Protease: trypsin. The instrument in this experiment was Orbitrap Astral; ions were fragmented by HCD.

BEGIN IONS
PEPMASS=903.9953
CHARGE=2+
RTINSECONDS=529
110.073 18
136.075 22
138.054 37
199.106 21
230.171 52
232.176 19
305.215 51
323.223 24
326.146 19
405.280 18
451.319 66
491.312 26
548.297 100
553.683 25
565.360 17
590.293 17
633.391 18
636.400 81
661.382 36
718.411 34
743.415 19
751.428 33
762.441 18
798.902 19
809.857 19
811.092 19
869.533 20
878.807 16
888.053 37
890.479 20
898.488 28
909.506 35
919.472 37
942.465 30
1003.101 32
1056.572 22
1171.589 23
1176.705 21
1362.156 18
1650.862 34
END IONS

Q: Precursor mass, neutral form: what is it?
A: Mass (neutral) 1805.976 Da, computed as (m/z − 1.00728) × 2.

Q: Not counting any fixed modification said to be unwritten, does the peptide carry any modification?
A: Yes, the peptide has a TMTpro tag on the N-terminus and a TMTpro tag on K10.

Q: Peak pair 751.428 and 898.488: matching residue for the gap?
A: The gap is 147.060, which matches phenylalanine (F), residue mass 147.068.

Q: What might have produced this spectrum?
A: [+304.2071]-QDITFFDANK[+304.2071], probability 99%

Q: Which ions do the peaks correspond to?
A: 305.215 [intact tag]; 405.280 [a1]; 451.319 [y1]; 548.297 [b2]; 565.360 [y2]; 633.391 [a3]; 636.400 [y3]; 661.382 [b3]; 751.428 [y4]; 762.441 [b4]; 898.488 [y5]; 909.506 [b5]; 1056.572 [b6]; 1171.589 [b7]

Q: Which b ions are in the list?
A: b2, b3, b4, b5, b6 and b7.

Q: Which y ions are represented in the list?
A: y1, y2, y3, y4 and y5.